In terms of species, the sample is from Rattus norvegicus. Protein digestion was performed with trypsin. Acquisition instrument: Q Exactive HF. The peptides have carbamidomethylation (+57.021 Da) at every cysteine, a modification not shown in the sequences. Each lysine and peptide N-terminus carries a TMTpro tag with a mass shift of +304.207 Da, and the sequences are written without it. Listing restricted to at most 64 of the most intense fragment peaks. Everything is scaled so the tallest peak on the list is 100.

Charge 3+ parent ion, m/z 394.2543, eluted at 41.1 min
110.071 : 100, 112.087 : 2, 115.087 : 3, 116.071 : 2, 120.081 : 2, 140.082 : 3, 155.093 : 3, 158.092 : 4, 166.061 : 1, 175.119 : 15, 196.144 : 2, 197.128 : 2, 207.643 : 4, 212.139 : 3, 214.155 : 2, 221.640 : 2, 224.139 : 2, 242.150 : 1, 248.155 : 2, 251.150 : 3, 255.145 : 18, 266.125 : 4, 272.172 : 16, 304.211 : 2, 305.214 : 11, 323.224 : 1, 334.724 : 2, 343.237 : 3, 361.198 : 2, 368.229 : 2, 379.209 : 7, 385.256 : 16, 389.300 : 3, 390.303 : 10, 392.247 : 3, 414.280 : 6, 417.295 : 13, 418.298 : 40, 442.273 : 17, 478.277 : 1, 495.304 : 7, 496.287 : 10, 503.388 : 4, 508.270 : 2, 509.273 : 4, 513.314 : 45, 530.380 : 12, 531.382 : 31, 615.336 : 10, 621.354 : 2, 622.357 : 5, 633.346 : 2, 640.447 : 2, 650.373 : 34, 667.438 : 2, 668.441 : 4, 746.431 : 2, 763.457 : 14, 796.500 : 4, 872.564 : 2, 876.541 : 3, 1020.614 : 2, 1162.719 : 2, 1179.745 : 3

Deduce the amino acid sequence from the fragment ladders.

Precursor m/z 394.2543 at 3+ works out to 1179.741 Da neutral mass.

The y-ion series, read from the C-terminus, with a start of 19.018 (water plus a proton):
y1 175.119: +156.101 = R
y2 272.172: +97.053 = P
y3 385.256: +113.084 = L/I
y4 513.314: +128.058 = Q
y5 650.373: +137.059 = H
y6 763.457: +113.084 = L/I
Mass difference, last y ion to MH+: 417.29 = L/I with the terminal +304.21

b series read N-terminus first; origin at a proton (1.007):
b1 418.298: +417.291 = L/I with the terminal +304.21
b2 531.382: +113.084 = L/I
b3 668.441: +137.059 = H
b4 796.500: +128.059 = Q
Gap between the last b ion and the whole peptide (MH+, less water): 366.24 = a gap of unknown composition

For the matched peptide, LLHQLPR, the calculated mass is 1179.741 Da. The mass differences alone cannot distinguish L from I.

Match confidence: 0.99
Labelled peaks: 110.07 is immonium H | 112.09 is immonium R-NH3 | 158.09 is y1-NH3 | 175.12 is y1 | 214.16 is QL-CO internal | 242.15 is QL internal | 251.15 is LH internal | 255.15 is y2-NH3 | 266.13 is HQ internal | 272.17 is y2 | 305.21 is tag ion | 334.72 is b3 2+ | 368.23 is y3-NH3 | 379.21 is LHQ internal | 385.26 is y3 | 390.30 is a1 | 418.30 is b1 | 495.30 is b6-NH3 2+ | 496.29 is y4-NH3 | 503.39 is a2 | 513.31 is y4 | 531.38 is b2 | 633.35 is y5-NH3 | 640.45 is a3 | 650.37 is y5 | 668.44 is b3 | 746.43 is y6-NH3 | 763.46 is y6 | 796.50 is b4